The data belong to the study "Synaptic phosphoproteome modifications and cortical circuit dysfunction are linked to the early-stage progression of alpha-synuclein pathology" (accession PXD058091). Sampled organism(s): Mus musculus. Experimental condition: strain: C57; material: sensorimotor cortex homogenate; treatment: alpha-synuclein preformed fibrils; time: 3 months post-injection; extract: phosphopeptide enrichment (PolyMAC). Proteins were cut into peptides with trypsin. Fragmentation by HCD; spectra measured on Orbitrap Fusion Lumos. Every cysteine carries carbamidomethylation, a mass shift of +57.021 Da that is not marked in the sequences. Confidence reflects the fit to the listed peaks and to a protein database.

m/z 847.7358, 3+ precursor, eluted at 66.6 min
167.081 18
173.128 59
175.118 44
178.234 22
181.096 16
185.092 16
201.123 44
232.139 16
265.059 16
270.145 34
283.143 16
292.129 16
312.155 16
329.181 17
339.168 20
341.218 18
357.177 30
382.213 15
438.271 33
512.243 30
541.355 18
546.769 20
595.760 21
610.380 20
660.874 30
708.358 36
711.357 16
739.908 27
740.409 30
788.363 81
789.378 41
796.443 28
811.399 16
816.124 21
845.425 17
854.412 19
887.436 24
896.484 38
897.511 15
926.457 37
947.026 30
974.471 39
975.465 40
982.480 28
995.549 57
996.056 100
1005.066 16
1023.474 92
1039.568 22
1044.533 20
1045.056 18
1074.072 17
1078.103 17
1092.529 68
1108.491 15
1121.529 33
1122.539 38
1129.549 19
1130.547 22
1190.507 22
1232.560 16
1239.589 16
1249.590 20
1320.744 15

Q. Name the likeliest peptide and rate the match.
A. {"LACTHTGIQFYQFSVGNQQEGR": 0.99}

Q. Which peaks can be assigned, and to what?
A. 175.118 y1 | 181.096 y3++ | 232.139 y2 | 788.363 y7 | 854.412 b8 | 887.436 y8 | 974.471 y9 | 982.480 b9 | 1121.529 y10 | 1122.539 y10 isotope | 1129.549 b10 | 1130.547 b10 isotope | 1232.560 y11-NH3 | 1249.590 y11

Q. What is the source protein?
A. WD repeat-containing protein 7 (Wdr7, Q920I9), residues 107 to 128.

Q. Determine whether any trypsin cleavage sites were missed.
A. Missed cleavages: none.